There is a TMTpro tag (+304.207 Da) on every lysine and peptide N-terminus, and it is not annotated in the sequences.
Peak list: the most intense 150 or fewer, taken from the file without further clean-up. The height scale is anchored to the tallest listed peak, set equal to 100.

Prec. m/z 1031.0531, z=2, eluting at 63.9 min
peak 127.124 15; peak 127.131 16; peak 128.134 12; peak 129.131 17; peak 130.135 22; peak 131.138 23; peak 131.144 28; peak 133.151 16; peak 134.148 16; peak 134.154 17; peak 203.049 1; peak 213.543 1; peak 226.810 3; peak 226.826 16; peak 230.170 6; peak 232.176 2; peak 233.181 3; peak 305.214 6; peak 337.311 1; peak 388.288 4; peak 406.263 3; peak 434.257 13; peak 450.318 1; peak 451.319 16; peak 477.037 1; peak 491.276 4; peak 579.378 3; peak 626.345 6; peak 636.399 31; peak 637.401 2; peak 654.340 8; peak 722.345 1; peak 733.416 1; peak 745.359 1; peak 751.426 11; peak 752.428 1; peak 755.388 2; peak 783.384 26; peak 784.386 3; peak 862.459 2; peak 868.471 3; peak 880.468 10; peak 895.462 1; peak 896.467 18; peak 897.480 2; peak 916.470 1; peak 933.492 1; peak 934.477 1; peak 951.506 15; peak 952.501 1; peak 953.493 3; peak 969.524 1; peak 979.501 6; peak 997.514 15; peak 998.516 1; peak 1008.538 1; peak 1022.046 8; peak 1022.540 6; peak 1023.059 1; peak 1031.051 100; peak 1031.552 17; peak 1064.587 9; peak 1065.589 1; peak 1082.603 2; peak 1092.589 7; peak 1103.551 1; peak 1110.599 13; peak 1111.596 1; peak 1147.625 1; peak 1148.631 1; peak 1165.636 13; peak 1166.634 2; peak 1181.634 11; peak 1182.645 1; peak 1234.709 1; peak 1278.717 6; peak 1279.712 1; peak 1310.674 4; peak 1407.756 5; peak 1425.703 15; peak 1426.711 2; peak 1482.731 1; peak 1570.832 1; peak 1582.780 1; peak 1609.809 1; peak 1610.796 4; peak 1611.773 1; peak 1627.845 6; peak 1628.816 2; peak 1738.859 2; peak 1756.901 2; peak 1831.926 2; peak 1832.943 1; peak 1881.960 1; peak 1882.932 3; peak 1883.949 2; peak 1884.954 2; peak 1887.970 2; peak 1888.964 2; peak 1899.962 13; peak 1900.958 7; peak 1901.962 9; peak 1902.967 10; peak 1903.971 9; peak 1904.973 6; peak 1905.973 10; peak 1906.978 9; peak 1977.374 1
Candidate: EGYEITLAEDGQK
Reliability: confident, 99%
Elemental formula: C78[13C]14H147N17[15N]4O31; Calculated mass: 2060.0923 Da; Backbone bonds with an ion: 12 of 12; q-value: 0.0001; Source protein: Regulator protein pilR (pilR, Q6MMW0); Protein positions: 25-37; Organism: Bdellovibrio bacteriovorus
Ions assigned:
- tag reporter, 127.124
- tag reporter, 127.131
- tag reporter, 128.134
- tag reporter, 129.131
- tag reporter, 130.135
- tag reporter, 131.138
- tag reporter, 131.144
- tag reporter, 133.151
- tag reporter, 134.148
- tag reporter, 134.154
- intact tag, 305.214
- a1, 406.263
- b1, 434.257
- y1, 451.319
- b2, 491.276
- y2, 579.378
- a3, 626.345
- y3, 636.399
- y3 M+1, 637.401
- b3, 654.340
- y4-H2O, 733.416
- y4, 751.426
- y4 M+1, 752.428
- a4, 755.388
- b4, 783.384
- b4 M+1, 784.386
- y5-H2O, 862.459
- a5, 868.471
- y5, 880.468
- b5, 896.467
- y6-H2O, 933.492
- y6-NH3, 934.477
- y6, 951.506
- a6, 969.524
- b6-H2O, 979.501
- b6, 997.514
- b6 M+1, 998.516
- precursor-H2O^2, 1022.046
- precursor-H2O^2 M+1, 1022.540
- precursor^2, 1031.051
- precursor^2 M+1, 1031.552
- y7, 1064.587
- y7 M+1, 1065.589
- a7, 1082.603
- b7-H2O, 1092.589
- b7, 1110.599
- b7 M+1, 1111.596
- y8-H2O, 1147.625
- y8-H2O M+1, 1148.631
- y8, 1165.636
- y8 M+1, 1166.634
- b8, 1181.634
- b8 M+1, 1182.645
- y9, 1278.717
- y9 M+1, 1279.712
- b9, 1310.674
- y10, 1407.756
- b10, 1425.703
- b10 M+1, 1426.711
- b11, 1482.731
- y11, 1570.832
- a12, 1582.780
- b12, 1610.796
- y12, 1627.845

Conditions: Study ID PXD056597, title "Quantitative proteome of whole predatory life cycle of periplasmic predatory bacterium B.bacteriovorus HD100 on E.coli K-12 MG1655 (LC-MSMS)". Species: Bdellovibrio bacteriovorus HD100. Conditions of this sample: strain: HD100 and K-12 MG1655; material: cell pellet; genotype: wild type; medium: Ca/HEPES buffer. Protease used: trypsin. These spectra were measured on Orbitrap Fusion Lumos.